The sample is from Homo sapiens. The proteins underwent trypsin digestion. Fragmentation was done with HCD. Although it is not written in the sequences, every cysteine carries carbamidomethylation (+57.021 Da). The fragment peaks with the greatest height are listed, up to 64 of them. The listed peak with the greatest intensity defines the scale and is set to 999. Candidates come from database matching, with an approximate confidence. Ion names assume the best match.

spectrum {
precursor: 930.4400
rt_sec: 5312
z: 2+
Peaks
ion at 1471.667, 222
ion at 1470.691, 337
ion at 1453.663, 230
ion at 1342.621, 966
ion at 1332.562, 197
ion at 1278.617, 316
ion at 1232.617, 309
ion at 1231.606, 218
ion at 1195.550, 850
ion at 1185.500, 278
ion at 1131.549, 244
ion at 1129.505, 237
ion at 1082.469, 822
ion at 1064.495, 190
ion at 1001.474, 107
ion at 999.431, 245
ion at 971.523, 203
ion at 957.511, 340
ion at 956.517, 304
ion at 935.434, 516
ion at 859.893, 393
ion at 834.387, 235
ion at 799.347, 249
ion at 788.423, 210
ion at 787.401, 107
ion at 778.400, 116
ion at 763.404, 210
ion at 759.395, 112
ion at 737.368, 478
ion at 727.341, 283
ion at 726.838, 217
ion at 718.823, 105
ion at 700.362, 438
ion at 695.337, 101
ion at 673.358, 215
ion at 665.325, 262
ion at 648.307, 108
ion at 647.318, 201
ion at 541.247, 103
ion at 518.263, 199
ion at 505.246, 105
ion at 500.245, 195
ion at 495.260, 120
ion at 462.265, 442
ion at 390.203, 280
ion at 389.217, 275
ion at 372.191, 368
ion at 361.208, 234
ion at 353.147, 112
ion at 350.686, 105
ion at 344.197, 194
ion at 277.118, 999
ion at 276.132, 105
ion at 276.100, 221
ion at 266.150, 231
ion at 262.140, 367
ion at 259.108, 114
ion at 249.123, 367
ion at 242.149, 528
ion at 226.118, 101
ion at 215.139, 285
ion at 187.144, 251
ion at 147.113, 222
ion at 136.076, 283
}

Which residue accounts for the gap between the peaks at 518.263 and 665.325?
The spacing comes out at 147.062. That corresponds to phenylalanine (F), residue mass 147.068.

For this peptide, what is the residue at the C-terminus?
K = lysine.

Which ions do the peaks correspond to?
277.118	b2
1342.621	y11
1195.550	y10
1082.469	y9
242.149	int IQ
935.434	y8
372.191	b3-H2O
249.123	a2
262.140	y2
1470.691	y12
1278.617	y11-CH4SO
727.341	y12-H2O 2+ iso1
390.203	b3
389.217	int FIQ
665.325	b5
1131.549	y10-CH4SO
834.387	y7
361.208	y3
1453.663	y12-NH3
147.113	y1
726.838	y12-H2O 2+
647.318	b5-H2O
518.263	b4
500.245	b4-H2O
259.108	b2-H2O
648.307	b5-NH3
276.132	int QF

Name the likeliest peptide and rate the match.
EFIQFLM(+15.99)TNEETVDK [99%]

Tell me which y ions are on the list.
y1, y2, y3, y7, y8, y9, y10, y11 and y12.

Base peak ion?
m/z 277.118 = b2; the first 2 residues (EF), charge 1+.